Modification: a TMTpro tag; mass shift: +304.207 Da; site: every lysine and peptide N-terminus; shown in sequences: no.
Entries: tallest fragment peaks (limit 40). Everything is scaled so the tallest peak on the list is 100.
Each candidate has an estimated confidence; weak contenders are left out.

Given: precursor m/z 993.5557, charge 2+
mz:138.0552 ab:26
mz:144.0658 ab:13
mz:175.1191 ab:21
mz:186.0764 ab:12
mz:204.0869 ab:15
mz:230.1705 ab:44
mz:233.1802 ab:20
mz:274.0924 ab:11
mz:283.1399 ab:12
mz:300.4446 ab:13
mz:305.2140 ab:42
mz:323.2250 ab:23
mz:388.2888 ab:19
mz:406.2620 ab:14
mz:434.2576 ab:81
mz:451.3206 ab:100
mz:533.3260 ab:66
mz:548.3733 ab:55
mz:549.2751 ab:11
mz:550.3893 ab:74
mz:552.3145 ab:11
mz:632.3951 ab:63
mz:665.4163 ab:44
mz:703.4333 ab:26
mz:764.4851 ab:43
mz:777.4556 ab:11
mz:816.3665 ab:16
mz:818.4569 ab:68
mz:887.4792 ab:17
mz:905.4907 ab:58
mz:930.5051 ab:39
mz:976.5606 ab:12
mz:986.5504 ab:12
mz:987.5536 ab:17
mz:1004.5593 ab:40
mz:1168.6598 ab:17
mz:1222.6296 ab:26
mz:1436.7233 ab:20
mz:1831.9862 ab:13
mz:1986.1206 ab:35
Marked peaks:
y1 451.3206
y2 550.3893
y3 665.4163
y4 764.4851
y7 1168.6598
b1 434.2576
b2 533.3260
b3 632.3951
b4 703.4333
b5 818.4569
b6 905.4907
b7 1004.5593
b8 1222.6296
b10 1436.7233
b6-H2O 887.4792
b7-H2O 986.5504
a1 406.2620
a7 976.5606
cleaved tag 305.2140
Peptide: EVVADSVW[Dioxidation]VDVK
Certainty: 0.90
Alternatives: n/a
Theoretical neutral mass: 1985.0967 Da; Share of listed intensity explained: 65%; Bond coverage: 11 of 11; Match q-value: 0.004; Neutral mass: 1985.097 Da

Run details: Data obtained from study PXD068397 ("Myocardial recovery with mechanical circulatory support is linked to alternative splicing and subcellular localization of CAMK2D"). In terms of species, the sample is from Homo sapiens. Digestion enzyme: trypsin. The experiment used Q Exactive HF-X as its mass spectrometer. Charge deconvolution was applied to those fragments whose charge was readable.